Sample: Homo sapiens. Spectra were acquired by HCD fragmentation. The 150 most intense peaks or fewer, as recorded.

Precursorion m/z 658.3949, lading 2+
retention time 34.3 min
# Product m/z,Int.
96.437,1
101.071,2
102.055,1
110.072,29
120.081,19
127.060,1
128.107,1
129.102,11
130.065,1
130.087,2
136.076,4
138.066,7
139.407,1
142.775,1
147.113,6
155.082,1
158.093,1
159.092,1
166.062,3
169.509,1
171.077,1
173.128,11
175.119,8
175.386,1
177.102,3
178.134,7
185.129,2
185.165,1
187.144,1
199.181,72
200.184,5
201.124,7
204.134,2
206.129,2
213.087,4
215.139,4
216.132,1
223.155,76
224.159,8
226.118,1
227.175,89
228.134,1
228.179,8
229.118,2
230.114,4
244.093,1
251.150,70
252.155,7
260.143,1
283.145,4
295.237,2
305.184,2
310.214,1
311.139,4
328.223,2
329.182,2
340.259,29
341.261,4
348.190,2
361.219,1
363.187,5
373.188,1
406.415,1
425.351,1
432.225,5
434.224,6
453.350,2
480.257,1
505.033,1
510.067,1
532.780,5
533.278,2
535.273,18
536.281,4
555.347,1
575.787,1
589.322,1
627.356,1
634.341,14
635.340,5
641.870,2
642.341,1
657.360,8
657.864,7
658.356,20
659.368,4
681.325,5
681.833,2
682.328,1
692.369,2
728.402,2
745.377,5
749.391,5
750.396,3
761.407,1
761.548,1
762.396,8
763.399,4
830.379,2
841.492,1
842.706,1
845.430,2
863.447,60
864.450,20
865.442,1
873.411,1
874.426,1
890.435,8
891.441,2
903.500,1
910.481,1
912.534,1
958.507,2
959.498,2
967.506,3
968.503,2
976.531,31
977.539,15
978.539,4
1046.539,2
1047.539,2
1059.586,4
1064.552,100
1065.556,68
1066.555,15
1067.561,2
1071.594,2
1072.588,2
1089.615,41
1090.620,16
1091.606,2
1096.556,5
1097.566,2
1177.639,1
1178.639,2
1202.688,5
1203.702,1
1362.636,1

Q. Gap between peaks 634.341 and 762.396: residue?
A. The step is 128.055; glutamine (Q) has residue mass 128.059 and matches it.

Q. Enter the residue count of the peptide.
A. The peptide has 12 residues.

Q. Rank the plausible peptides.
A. ILLITQVTASEK
Confidence: 0.99
Close rivals: nothing close

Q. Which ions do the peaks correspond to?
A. 101.07 -> immonium Q | 102.06 -> immonium E | 129.10 -> y1-H2O | 130.09 -> y1-NH3 | 147.11 -> y1 | 173.13 -> int(VT-CO) | 187.14 -> int(IT-CO) | 199.18 -> a2 | 200.18 -> a2 iso1 | 201.12 -> int(VT) | 215.14 -> int(IT) | 227.18 -> b2 | 228.13 -> int(QV) | 228.18 -> b2 iso1 | 230.11 -> int(TQ) | 310.21 -> int(LIT-H2O) | 328.22 -> int(LIT) | 329.18 -> int(TQV) | 340.26 -> b3 | 341.26 -> b3 iso1 | 363.19 -> y3 | 373.19 -> y7-NH3++ | 432.23 -> y8++ | 434.22 -> y4 | 480.26 -> y9-NH3++ | 535.27 -> y5 | 536.28 -> y5 iso1 | 634.34 -> y6 | 635.34 -> y6 iso1 | 745.38 -> y7-NH3 | 762.40 -> y7 | 763.40 -> y7 iso1 | 845.43 -> y8-H2O | 863.45 -> y8 | 864.45 -> y8 iso1 | 959.50 -> y9-NH3 | 976.53 -> y9 | 977.54 -> y9 iso1 | 978.54 -> y9 iso2 | 1071.59 -> y10-H2O | 1072.59 -> y10-H2O iso1 | 1089.62 -> y10 | 1090.62 -> y10 iso1 | 1202.69 -> y11 | 1203.70 -> y11 iso1
Probably co-isolated: HLPGAFFLGAER, 2+, precursor 657.85. Ions: 175.12 -> y1 | 251.15 -> b2 | 692.37 -> y6 | 910.48 -> y8 | 967.51 -> y9 | 1064.55 -> y10 | 1177.64 -> y11